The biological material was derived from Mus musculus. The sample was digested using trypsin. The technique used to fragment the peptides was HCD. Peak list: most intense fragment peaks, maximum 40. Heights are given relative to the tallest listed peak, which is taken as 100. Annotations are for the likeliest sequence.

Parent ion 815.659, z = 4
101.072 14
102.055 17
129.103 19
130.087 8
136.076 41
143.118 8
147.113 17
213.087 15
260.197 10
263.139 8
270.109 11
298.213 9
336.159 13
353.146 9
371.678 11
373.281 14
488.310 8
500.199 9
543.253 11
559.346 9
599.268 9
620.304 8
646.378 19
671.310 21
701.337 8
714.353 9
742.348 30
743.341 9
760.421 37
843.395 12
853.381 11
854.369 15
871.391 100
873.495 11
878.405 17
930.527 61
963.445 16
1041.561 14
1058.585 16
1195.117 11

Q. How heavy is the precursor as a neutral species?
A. The m/z less the proton mass (1.00728), all multiplied by 4, is 3258.607 Da.

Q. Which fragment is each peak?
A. 147.113 = y1 +K; 260.197 = y2 +L; 373.281 = y3 +L; 488.310 = y4 +D; 559.346 = y5 +A; 646.378 = y6 +S; 760.421 = y7 +N; 930.527 = y9 +GL; 1058.585 = y10 +Q; 1195.117 = y23(2+); 543.253 = b4; 671.310 = b5 +Q; 336.159 = b5(2+); 742.348 = b6 +A; 371.678 = b6(2+); 871.391 = b7 +E; 963.445 = b18(2+); 129.103 = y1-H2O; 130.087 = y1-NH3; 1041.561 = y10-NH3; 853.381 = b7-H2O; 854.369 = b7-NH3; 101.072 = a1; 714.353 = a6; 843.395 = a7; 213.087 = int(PD); 270.109 = int(PDG); 500.199 = int(PDGTE); 599.268 = int(PDGTEV); 102.055 = imm E; 136.076 = imm Y

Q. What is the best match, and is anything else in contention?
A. QREEQAEPDGTEVADKAAYLQGLNSADLLK - 0.99

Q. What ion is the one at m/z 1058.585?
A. Assignment for m/z 1058.585: y10, i.e. the last 10 residues (QGLNSADLLK), charge 1+.

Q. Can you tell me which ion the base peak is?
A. Peak m/z 871.391 -> b7: the first 7 residues (QREEQAE), charge 1+.

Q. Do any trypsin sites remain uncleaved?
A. 2 found, after R2 and K16.

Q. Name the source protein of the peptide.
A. Myosin-2 (Myh2, G3UW82), residues 371 to 400.